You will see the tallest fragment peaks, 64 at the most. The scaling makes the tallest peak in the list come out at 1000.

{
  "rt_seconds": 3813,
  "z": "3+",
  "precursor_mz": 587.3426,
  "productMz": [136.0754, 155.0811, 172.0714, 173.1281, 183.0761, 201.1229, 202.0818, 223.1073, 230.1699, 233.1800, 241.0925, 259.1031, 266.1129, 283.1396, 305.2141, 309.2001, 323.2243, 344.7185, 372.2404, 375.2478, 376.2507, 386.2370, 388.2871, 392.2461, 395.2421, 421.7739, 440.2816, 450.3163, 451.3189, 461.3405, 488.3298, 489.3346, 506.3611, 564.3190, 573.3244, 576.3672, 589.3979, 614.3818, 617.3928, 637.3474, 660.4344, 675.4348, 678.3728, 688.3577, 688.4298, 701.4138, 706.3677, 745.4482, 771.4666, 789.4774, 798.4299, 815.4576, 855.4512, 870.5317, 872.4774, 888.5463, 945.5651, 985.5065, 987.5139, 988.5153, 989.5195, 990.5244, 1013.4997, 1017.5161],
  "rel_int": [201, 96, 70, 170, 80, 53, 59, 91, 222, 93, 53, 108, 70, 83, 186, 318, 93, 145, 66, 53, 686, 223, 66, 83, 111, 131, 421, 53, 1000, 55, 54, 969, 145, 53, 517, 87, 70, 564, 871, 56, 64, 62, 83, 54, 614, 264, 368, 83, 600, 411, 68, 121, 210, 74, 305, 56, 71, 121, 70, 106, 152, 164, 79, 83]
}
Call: (+304.21)-ALQATVGNSYK(+304.21)
ID confidence: 0.99
Calculated monoisotopic mass: 1759.0125 Da; Mass error: -3.7 ppm; Bonds covered: 10 of 10; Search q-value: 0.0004; Source protein: Lysosome-associated membrane glycoprotein 1 (LAMP1, P11279); Protein positions: 327-337; Organism: Homo sapiens
Peak labels: y1 (451.3189), b2 (489.3346), b3 (617.3928), b1 (376.2507), b4 (688.4298), b5-H2O (771.4666), y2 (614.3818), b5 (789.4774), y5 (872.4774), y3 (701.4138), y5-NH3 (855.4512), imm. Y (136.0754), whole tag (305.2141), internal-TV-CO (173.1281), y4 (815.4576), internal-GNS (259.1031), b6-H2O (870.5317), b7 (945.5651), a3 (589.3979), internal-GN (172.0714), y4-NH3 (798.4299), a4 (660.4344), internal-NS (202.0818), b6 (888.5463), a2 (461.3405), internal-GNS-H2O (241.0925), internal-TV (201.1229)

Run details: Species sampled: Homo sapiens. The digest was prepared with trypsin. Tandem mass spectra were obtained on Orbitrap Exploris 480 by means of HCD fragmentation.